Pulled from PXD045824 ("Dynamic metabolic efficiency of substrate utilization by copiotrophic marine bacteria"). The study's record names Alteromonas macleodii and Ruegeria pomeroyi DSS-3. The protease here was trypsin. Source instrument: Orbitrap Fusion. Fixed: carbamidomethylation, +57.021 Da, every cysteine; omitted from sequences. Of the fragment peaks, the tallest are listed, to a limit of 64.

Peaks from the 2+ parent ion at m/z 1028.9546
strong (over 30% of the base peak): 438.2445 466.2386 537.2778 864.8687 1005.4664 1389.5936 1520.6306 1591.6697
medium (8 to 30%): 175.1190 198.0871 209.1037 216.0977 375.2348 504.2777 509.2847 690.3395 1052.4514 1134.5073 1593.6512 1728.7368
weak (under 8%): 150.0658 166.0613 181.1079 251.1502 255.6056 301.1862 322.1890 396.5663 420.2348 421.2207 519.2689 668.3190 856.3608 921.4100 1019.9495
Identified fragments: 175.1190: y1, 181.1079: int(HA-CO), 198.0871: b3-H2O, 209.1037: int(HA), 216.0977: b3, 251.1502: int(LH), 322.1890: int(ALH), 375.2348: y3, 438.2445: a5, 466.2386: b5, 504.2777: y4, 509.2847: a6, 519.2689: b6-H2O, 537.2778: b6, 668.3190: b7, 690.3395: y6, 856.3608: y16-NH3²⁺, 864.8687: y16²⁺, 921.4100: y17²⁺, 1005.4664: y9, 1019.9495: prec-H2O²⁺, 1052.4514: b11, 1134.5073: y10, 1389.5936: y13, 1520.6306: y14, 1591.6697: y15, 1728.7368: y16
Proposed sequence: GSALHAMN[Ammonia-loss]GTEPSMGEESIR
Probability: 70%
Precursor neutral mass: 2055.895 Da